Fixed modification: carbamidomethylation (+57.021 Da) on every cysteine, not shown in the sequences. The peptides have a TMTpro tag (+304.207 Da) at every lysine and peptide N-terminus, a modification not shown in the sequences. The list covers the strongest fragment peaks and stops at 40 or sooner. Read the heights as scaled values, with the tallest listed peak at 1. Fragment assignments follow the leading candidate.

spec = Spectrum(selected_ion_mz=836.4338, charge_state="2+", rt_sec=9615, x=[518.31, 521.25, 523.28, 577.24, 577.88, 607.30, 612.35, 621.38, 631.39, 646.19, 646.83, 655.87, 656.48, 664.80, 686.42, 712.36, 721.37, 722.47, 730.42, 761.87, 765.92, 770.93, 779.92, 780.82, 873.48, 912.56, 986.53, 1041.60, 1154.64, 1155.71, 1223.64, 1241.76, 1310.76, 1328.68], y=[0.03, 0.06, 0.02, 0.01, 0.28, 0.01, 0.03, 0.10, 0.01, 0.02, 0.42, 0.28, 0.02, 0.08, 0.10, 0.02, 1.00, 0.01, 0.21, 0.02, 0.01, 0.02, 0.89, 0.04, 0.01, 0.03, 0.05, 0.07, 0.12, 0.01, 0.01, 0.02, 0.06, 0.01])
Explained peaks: 521.25 = a2 | 612.35 = b8-H2O 2+ | 621.38 = b8 2+ | 686.42 = b3 | 912.56 = b5 | 986.53 = y8 | 1041.60 = b6 | 1223.64 = b8-H2O | 1241.76 = b8
Candidates:
* DEHLLEEAQQR (confidence 90%)
Chemical formula: C64[13C]7H115N19[15N]2O25
Error: -1.1 ppm
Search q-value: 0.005
Protein's organism: Homo sapiens
Residues whose order the peaks leave open: D1-H3, E7-A8, Q9-R11

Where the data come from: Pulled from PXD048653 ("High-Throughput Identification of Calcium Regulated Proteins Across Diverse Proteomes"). Sampled organism(s): Homo sapiens. Proteome integral solubility alteration (PISA) thermal stability assays were used to find proteins whose thermostability changes with calcium, across human cell lysate, yeast lysate and mouse mitochondria. In these runs, HEK293T lysates treated with EGTA, calcium, magnesium or calcium plus magnesium were heated over a 42-62 °C gradient, and the soluble fractions were TMTpro-multiplexed and fractionated. The sample: strain: HEK293T; material: cell lysate, soluble fraction after heating; treatment: thermal gradient 42-62 °C (PISA); fraction: 2. The digestion used trypsin. Instrument: Orbitrap Eclipse (fragmentation by CID). Fragment m/z values are accurate only to about 0.5.